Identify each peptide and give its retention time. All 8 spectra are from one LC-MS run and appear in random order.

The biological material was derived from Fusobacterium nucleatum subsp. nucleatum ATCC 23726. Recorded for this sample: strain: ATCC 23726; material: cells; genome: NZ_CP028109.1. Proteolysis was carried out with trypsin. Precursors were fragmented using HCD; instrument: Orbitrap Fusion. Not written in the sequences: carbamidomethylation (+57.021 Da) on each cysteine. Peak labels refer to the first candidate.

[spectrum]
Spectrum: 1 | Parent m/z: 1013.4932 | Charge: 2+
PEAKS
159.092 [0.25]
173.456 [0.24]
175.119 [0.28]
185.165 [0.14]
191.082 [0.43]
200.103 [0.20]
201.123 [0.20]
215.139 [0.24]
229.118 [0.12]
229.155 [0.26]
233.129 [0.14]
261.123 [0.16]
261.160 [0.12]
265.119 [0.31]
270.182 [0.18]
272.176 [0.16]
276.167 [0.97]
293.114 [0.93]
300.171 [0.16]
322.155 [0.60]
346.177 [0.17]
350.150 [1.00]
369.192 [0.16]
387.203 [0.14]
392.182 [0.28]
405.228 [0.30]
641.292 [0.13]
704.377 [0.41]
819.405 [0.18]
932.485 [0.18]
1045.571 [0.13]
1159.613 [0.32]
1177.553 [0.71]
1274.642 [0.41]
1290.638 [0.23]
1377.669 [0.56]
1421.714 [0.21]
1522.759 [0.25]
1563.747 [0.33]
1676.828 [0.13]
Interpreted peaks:
159.09: imm W
175.12: y(1)
201.12: SI internal
233.13: YP-CO internal
261.12: YP internal
272.18: WL-CO internal
276.17: y(2)
300.17: WL internal
322.16: a(2)
350.15: b(2)
369.19: LWS-H2O internal
387.20: LWS internal
641.29: y(5)
1177.55: y(9)
1290.64: y(10)
1377.67: y(11)
1563.75: y(12)
1676.83: y(13)
Candidates: {"YWLWSIYPYISYDTR": "almost certain, 99%"}
Elution time: 131.6 minutes

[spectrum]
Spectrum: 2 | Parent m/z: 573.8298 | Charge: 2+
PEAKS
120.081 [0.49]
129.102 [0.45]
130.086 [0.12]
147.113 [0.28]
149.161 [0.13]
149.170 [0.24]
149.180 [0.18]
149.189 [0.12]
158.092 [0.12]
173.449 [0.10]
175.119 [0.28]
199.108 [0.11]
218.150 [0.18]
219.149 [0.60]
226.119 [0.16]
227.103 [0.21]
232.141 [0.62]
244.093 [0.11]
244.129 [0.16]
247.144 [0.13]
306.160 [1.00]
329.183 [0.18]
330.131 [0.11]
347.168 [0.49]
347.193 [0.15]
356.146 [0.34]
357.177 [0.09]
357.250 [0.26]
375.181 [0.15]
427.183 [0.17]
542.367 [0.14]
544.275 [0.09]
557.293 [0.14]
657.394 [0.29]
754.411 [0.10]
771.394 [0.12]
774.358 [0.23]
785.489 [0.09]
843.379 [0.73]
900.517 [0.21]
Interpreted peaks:
120.08: imm F
129.10: y(1)-H2O
130.09: y(1)-NH3
147.11: y(1)
219.15: a(2)
247.14: b(2)
357.25: y(3)
542.37: y(5)
657.39: y(6)
785.49: y(7)
900.52: y(8)
Candidates: {"FVDKDGKPIK": "almost certain, 99%"}
Elution time: 29.2 minutes

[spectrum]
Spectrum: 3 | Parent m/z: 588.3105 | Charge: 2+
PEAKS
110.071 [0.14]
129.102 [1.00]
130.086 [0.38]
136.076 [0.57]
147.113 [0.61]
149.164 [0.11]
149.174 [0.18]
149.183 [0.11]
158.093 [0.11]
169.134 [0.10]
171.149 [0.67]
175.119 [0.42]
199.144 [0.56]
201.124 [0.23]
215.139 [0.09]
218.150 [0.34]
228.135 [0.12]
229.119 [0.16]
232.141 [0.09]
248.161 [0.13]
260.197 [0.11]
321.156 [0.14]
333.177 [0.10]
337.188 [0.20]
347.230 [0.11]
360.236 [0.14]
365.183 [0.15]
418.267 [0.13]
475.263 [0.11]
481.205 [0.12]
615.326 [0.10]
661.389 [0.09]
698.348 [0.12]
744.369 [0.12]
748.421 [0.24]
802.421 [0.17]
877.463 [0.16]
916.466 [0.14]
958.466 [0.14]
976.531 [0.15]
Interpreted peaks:
110.07: imm H
129.10: y(1)-H2O
130.09: y(1)-NH3
147.11: y(1)
201.12: y(2)-NH3
218.15: y(2)
333.18: y(3)
337.19: a(4)
365.18: b(4)
475.26: y(9)-H2O^2+
481.21: HEVD internal
615.33: b(6)
698.35: y(6)
744.37: b(7)
958.47: b(9)
Candidates: {"[Gln->pyro-Glu]-QPGVLHEVDAK": "highly likely, 90%"}
Elution time: 50.0 minutes

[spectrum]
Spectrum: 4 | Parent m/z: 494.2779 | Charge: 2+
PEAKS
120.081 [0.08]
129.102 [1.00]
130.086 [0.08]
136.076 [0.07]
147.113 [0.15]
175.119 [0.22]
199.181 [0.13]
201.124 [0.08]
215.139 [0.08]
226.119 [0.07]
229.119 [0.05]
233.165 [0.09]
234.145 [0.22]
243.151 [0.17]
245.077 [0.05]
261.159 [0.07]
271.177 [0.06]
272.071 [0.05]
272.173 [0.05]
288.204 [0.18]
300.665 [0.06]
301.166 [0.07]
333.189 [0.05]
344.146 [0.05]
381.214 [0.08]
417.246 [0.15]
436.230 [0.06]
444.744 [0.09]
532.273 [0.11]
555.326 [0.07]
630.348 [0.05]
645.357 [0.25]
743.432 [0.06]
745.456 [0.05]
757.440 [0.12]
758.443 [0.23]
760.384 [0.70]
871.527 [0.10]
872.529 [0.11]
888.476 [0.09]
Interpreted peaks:
175.12: y(1)
271.18: y(2)-NH3
288.20: y(2)
344.15: DID internal
417.25: y(3)
436.23: y(7)-NH3^2+
444.74: y(7)^2+
532.27: y(4)
645.36: y(5)
760.38: y(6)
888.48: y(7)
Candidates: {"VKDIDELR": "almost certain, 99%"}
Elution time: 43.8 minutes

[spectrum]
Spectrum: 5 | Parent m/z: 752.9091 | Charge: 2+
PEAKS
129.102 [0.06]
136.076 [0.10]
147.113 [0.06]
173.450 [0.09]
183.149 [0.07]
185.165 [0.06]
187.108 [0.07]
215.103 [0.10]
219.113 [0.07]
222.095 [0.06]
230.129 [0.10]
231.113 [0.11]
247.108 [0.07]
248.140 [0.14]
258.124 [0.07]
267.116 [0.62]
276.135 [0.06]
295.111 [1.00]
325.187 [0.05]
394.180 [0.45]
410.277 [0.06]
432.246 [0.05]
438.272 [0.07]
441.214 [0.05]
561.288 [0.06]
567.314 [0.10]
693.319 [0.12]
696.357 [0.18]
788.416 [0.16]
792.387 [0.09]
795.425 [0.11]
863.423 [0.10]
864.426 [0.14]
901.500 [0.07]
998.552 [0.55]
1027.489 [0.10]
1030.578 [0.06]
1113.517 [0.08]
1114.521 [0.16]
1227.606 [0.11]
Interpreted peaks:
129.10: y(1)-H2O
136.08: imm Y
147.11: y(1)
187.11: y(2)-NH3
267.12: a(2)
295.11: b(2)
325.19: PLGG internal
394.18: b(3)
432.25: y(4)
438.27: PLGGL internal
561.29: y(5)
567.31: PLGGLE internal
788.42: y(8)
901.50: y(9)
998.55: y(10)
Candidates: {"MYVIPLGGLEEVGK": "almost certain, 99%"}
Probable second peptide in the scan: QFLSYAVGCIMGR [z=2] - b(2) 276.14, y(6) 693.32, y(7) 792.39, y(8) 863.42, y(10) 1113.52
Elution time: 107.8 minutes

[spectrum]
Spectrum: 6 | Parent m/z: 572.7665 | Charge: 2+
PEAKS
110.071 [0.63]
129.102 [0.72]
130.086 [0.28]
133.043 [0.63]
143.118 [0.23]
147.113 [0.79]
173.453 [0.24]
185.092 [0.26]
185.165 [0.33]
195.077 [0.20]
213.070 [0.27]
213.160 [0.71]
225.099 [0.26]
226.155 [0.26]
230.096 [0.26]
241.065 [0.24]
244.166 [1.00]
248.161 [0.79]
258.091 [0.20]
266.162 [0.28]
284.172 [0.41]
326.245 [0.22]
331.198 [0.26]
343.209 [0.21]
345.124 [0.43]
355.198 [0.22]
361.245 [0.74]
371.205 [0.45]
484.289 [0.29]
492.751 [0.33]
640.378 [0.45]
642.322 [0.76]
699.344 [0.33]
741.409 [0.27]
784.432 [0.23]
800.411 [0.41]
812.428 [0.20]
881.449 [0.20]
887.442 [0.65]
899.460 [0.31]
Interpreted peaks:
110.07: imm H
129.10: y(1)-H2O
130.09: y(1)-NH3
133.04: a(1)
147.11: y(1)
230.10: a(2)
258.09: b(2)
266.16: y(2)-H2O
284.17: y(2)
345.12: b(3)
371.21: y(3)
484.29: y(4)
492.75: y(9)^2+
640.38: y(6)
800.41: y(7)
887.44: y(8)
Candidates: {"CPSCGVLSHK": "almost certain, 99%"}
Elution time: 34.1 minutes

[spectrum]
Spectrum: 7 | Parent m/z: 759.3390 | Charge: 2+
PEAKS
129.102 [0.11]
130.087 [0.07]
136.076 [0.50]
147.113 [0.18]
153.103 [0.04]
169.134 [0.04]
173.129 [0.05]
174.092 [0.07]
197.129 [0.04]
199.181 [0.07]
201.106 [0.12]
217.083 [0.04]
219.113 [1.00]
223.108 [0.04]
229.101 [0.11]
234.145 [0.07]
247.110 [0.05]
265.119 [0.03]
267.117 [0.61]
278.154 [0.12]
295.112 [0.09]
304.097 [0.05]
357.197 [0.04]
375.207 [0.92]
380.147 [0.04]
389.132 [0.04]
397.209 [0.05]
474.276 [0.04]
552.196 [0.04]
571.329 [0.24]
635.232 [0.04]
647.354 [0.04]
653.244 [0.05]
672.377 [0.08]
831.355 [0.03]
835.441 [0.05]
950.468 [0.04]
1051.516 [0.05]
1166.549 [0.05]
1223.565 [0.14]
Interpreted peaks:
129.10: y(1)-H2O
130.09: y(1)-NH3
136.08: imm Y
147.11: y(1)
169.13: PV-CO internal
197.13: PV internal
201.11: PM-CO internal
217.08: DT internal
229.10: PM internal
247.11: YT-H2O internal
265.12: YT internal
267.12: a(2)
278.15: y(2)
295.11: b(2)
304.10: MGD internal
357.20: y(3)-H2O
375.21: y(3)
380.15: TDY internal
389.13: GDTD internal
474.28: y(4)
571.33: y(5)
672.38: y(6)
835.44: y(7)
950.47: y(8)
1051.52: y(9)
1166.55: y(10)
1223.57: y(11)
Candidates: {"YMGDTDYTPVPMK": "almost certain, 99%"}
Elution time: 70.4 minutes

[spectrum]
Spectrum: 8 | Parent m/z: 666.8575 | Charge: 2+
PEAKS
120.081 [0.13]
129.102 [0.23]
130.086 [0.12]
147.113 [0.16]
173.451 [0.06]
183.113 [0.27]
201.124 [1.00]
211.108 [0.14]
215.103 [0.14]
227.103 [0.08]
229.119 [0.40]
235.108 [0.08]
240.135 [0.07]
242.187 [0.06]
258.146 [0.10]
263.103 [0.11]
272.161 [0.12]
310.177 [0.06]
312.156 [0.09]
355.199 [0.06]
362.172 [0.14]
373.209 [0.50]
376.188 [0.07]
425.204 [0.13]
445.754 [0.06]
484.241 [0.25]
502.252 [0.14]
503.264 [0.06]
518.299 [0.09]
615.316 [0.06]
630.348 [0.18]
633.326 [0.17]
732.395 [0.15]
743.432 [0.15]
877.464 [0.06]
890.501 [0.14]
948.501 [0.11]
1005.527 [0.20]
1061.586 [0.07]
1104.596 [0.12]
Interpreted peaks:
120.08: imm F
129.10: y(1)-H2O
130.09: y(1)-NH3
147.11: y(1)
201.12: a(2)
211.11: b(2)-H2O
215.10: VD internal
227.10: EP internal
229.12: b(2)
235.11: DF-CO internal
242.19: LK internal
258.15: y(2)-H2O
263.10: DF internal
310.18: b(3)-H2O
355.20: y(3)-H2O
362.17: VDF internal
373.21: y(3)
376.19: DFL internal
425.20: b(4)-H2O
445.75: y(7)^2+
484.24: y(4)-H2O
502.25: y(4)
503.26: y(8)^2+
518.30: FLKE internal
630.35: y(5)
743.43: y(6)
890.50: y(7)
1005.53: y(8)
1104.60: y(9)
Candidates: {"EVVDFLKEPEK": "almost certain, 99%"}
Elution time: 72.6 minutes